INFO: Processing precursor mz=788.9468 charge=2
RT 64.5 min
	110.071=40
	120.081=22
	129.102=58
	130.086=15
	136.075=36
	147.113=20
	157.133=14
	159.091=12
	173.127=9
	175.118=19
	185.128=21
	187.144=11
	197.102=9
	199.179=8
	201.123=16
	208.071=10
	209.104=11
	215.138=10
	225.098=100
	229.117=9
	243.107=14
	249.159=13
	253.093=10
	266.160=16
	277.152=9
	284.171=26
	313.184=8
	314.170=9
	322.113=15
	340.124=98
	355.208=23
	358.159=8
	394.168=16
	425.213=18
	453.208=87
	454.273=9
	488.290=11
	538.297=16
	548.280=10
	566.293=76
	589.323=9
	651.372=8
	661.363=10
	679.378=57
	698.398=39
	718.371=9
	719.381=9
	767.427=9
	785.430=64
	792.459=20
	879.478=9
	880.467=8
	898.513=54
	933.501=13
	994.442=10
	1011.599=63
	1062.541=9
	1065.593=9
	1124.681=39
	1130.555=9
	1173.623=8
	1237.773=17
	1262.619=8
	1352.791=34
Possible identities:
* SHDLLLISPFVAHK: 0.99
Molecular formula: C74H117N19O19
Explained intensity: 76%
Protein match: Pyruvate carboxylase (100115516, A0A7M7TEM9)
Organism: Nasonia vitripennis
Precursor neutral mass: 1575.879 Da
Fragment assignments:
- b2, 225.098
- b3, 340.124
- b4, 453.208
- b5, 566.293
- y7, 785.430
- y9, 1011.599
- y1-H2O, 129.102
- b6, 679.378
- y8, 898.513
- imm H, 110.071
- y6, 698.398
- y10, 1124.681
- y12, 1352.791
- y2, 284.171
- y3, 355.208
- imm F, 120.081
- b7, 792.459
- y1, 147.113
- a4, 425.213
- y11, 1237.773
- y2-H2O, 266.160
- a5, 538.297
- internal IS, 201.123
- b3-H2O, 322.113
- y1-NH3, 130.086
- internal AH, 209.104
- b6-H2O, 661.363
- b5-H2O, 548.280
- internal HD, 253.093
- a2, 197.102
- internal DL, 229.117
- y4, 454.273
- internal IS-CO, 173.127

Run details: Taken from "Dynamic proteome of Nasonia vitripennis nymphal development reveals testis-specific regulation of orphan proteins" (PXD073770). Sample from Nasonia vitripennis. The proteins underwent trypsin digestion. The spectra were recorded on Q Exactive HF.